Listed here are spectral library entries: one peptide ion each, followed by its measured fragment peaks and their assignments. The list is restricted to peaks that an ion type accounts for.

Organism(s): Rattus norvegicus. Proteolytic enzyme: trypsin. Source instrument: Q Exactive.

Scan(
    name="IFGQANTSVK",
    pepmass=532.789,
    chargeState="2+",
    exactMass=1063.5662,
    moz=np.array([120.08, 129.10, 130.09, 147.11, 186.09, 216.10, 233.16, 246.18, 261.16, 333.15, 333.21, 434.26, 548.30, 619.33, 730.38, 747.39, 787.39, 804.43, 951.49]),
    intensity=np.array([980, 230, 118, 168, 84, 76, 781, 50, 174, 55, 108, 133, 137, 283, 55, 91, 113, 1000, 317]),
    ann=["imm. F", "y1-H2O", "y1-NH3", "y1", "internal GQ", "internal NT", "a2", "y2", "b2", "internal FGQ", "y3", "y4", "y5", "y6", "y7-NH3", "y7", "y8-NH3", "y8", "y9"]
)
How sure: 99%